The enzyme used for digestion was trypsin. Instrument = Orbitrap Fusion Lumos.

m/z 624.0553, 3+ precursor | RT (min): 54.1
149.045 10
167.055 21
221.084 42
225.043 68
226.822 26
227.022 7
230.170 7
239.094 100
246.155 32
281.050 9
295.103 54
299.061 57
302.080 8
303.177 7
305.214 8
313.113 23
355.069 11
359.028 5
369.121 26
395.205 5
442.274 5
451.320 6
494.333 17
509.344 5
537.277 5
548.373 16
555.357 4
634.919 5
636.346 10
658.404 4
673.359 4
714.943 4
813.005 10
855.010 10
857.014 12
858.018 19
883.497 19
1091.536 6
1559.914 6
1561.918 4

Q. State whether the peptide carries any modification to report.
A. Yep: a TMTpro tag on the N-terminus and a TMTpro tag on K3.

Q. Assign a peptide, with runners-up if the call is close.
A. [TMTpro]-HLK[TMTpro]PIALAGDAR
Reliability: 0.99
Also possible: -

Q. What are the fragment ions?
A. 246.155 is y2, 305.214 is tag ion, 442.274 is b1, 494.333 is b3^2+, 555.357 is b2, 634.919 is b6^2+, 658.404 is y10^2+, 673.359 is y7, 714.943 is y11^2+, 813.005 is b10^2+, 883.497 is y9

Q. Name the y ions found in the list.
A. y2, y7, y9, y10 and y11.

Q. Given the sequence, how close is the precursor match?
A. The m/z calculates to 624.0555, so the error is -0.3 ppm.